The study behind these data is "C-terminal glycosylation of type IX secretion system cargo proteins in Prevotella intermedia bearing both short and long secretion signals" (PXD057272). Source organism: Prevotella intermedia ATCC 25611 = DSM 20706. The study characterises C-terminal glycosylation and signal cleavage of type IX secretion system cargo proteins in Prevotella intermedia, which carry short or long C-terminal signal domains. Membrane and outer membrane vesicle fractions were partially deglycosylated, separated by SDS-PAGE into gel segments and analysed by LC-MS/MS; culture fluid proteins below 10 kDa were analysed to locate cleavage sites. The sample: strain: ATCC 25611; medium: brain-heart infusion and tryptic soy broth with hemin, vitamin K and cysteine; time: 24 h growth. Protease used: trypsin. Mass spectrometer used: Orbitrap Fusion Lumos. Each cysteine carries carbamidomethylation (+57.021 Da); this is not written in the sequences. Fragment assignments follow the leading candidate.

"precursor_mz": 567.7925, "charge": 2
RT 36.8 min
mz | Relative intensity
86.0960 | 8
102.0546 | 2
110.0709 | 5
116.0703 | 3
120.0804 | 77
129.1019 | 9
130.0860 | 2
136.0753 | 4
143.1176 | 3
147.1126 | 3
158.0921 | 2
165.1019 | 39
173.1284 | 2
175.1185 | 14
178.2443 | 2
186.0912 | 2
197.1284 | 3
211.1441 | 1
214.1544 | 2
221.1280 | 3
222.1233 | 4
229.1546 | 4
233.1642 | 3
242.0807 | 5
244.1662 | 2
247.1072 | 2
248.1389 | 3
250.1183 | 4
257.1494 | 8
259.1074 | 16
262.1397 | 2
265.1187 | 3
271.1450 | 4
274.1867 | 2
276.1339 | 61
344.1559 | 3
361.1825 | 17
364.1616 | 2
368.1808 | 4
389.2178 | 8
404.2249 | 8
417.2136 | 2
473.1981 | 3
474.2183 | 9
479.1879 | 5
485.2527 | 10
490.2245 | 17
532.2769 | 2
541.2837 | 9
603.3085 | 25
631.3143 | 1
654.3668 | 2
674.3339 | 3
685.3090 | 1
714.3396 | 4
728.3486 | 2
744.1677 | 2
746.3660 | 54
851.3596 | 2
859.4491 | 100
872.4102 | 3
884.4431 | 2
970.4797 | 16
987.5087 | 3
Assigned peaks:
175.1185 → y1
361.1825 → y3
490.2245 → y4
603.3085 → y5
746.3660 → y6
859.4491 → y7
987.5087 → y8
276.1339 → b2
389.2178 → b3
532.2769 → b4
158.0921 → y1-NH3
344.1559 → y3-NH3
473.1981 → y4-NH3
970.4797 → y8-NH3
485.2527 → y8-H2O++
259.1074 → b2-NH3
248.1389 → a2
229.1546 → internal IE(+14.02)-CO
257.1494 → internal IE(+14.02)
86.0960 → L/I immonium
102.0546 → E immonium
120.0804 → F immonium
Possible identities: {"FQIE(+14.02)IEGER": "90%"}
Modified residues: methylation on E4
Chemical formula: C50H79N13O17
Theoretical neutral mass: 1133.5717 Da
Cleavages seen: 7 of 8
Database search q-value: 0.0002
Order not fixed by the main ion series: G7-E8